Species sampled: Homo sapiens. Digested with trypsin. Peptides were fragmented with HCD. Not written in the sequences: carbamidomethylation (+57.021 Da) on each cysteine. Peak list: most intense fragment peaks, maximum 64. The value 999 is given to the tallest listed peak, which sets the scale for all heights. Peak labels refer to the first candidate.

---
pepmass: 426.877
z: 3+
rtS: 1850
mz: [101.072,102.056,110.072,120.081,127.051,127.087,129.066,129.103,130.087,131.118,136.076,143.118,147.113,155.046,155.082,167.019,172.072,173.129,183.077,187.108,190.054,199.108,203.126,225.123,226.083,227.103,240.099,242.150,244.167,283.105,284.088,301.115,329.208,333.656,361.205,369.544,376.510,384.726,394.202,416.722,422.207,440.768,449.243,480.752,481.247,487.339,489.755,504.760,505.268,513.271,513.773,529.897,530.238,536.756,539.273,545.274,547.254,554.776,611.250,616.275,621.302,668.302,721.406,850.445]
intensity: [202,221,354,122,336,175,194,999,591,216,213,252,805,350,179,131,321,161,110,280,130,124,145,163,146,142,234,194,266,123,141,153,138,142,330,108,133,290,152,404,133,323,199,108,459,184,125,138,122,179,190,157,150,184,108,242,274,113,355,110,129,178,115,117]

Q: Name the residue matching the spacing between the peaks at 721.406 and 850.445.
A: Between the peaks lies a gap of 129.039, matching glutamate (E), for which the residue mass is 129.043.

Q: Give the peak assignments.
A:
y1 147.113
y4 487.339
y4^2 244.167
y6 721.406
y6^2 361.205
y7 850.445
y8^2 489.755
b2 172.072
b3 301.115
y1-H2O 129.103
y1-NH3 130.087
y6-CH4SO^2 329.208
y7-H2O^2 416.722
y8-H2O^2 480.752
y8-NH3^2 481.247
y9-H2O^2 545.274
b2-NH3 155.046
b3-H2O 283.105
b3-NH3 284.088
imm Q 101.072
imm E 102.056

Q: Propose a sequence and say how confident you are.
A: GNEQESM(ox)ARLK [99%]

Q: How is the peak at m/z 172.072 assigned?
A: m/z 172.072 is b2: the first 2 residues (GN), charge 1+.

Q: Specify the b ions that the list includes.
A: b2 and b3.